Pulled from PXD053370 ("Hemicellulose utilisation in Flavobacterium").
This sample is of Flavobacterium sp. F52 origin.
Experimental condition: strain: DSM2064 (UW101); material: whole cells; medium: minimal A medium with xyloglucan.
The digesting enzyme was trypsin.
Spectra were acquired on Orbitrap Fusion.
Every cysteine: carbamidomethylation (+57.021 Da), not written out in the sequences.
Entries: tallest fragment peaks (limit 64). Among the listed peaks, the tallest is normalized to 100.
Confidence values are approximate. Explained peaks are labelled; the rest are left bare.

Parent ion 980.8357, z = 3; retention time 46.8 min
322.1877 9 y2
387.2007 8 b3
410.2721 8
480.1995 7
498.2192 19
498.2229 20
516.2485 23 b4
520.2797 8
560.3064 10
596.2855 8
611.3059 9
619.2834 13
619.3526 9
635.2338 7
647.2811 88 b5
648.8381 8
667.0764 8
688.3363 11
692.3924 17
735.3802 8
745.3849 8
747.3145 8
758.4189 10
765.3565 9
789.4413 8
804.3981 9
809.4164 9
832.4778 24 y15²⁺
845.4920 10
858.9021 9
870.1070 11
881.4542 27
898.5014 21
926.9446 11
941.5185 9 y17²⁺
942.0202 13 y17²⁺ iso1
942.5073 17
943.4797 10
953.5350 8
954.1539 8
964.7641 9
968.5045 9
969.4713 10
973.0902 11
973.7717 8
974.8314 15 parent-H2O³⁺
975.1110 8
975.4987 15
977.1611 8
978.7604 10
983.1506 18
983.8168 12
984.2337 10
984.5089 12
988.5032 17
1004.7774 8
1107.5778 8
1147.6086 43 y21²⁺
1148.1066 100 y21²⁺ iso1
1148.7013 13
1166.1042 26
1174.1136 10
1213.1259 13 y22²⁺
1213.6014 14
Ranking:
1. LWSEMPDSLSMPIAPTLSLLEGLHFR (0.60)
2. other (0.40)